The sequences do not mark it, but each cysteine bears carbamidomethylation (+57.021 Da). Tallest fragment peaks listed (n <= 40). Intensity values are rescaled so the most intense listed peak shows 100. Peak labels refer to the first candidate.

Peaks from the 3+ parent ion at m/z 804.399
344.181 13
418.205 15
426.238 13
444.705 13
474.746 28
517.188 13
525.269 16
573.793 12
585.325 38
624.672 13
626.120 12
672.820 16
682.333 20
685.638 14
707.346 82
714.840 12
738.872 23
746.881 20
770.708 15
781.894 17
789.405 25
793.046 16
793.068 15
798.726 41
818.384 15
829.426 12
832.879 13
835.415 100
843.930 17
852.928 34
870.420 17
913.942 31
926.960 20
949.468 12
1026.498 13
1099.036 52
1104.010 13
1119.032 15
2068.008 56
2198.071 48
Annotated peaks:
- y5, 707.346
- y6, 835.415
- y6²⁺, 418.205
- y7²⁺, 474.746
- y8²⁺, 525.269
- y14²⁺, 913.942
- y16, 2068.008
- y17²⁺, 1099.036
- b3, 344.181
- b5, 585.325
- b14²⁺, 852.928
- b18²⁺, 1119.032
- y6-NH3, 818.384
- b11-H2O²⁺, 672.820
- b14-H2O²⁺, 843.930
- prec-NH3³⁺, 798.726
Top candidate: TLEQLENYKNETIQFEQQR
Certainty: fairly confident, 90%
Modifications: none
Calculated monoisotopic mass: 2410.1765 Da
Cleavages seen: 8 of 18
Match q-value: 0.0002
Precursor neutral mass: 2410.175 Da

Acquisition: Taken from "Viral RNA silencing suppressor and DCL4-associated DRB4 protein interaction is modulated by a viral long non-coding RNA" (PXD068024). Organism(s): Nicotiana benthamiana. Agroinfiltrated leaves; biotin 200 µM for 6 h; RIPA lysis, desalting, streptavidin bead enrichment, on-bead trypsin digestion; nanoElute 2 with timsTOF Pro 2, DDA. Anti-Flag immunoprecipitation runs on Q Exactive Plus. Sample conditions: material: leaf; treatment: TurboID-EYFP-p14 (bait); extract: streptavidin enrichment of biotinylated proteins; dose: 200 µM biotin; time: 40 h post-infiltration plus 6 h biotin; method: timsTOF Pro 2, DDA. Peptides were produced with trypsin as the protease.